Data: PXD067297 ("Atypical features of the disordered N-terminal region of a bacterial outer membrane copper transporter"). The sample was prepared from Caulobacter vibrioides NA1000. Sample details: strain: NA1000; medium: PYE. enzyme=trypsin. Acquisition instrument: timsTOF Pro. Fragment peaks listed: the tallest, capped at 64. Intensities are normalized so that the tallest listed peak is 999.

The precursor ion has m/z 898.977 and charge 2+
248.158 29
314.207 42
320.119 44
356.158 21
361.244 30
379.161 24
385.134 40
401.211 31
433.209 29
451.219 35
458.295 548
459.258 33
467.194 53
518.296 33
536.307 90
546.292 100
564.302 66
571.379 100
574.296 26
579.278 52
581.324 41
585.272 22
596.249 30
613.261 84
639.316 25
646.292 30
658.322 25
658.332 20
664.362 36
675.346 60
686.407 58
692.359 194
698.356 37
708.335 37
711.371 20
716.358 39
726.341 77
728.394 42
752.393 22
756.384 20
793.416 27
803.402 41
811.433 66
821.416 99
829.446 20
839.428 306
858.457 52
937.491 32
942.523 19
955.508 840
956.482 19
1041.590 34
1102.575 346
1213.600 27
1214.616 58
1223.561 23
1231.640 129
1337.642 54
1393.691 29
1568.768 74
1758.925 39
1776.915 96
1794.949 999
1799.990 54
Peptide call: DADKLNVVLITVDPER (0.60) / VAEPFAVFARYSRGAR (0.15)
Observed mass: 1795.939 Da
Peaks accounted for for the leading candidate:
- y3+, 401.211
- b6-H2O+, 639.316
- y6-H2O+, 698.356
- y6+, 716.358
- a7+, 728.394
- b7+, 756.384
- y7-H2O+, 811.433
- y7+, 829.446
- y8+, 942.523
- y9+, 1041.590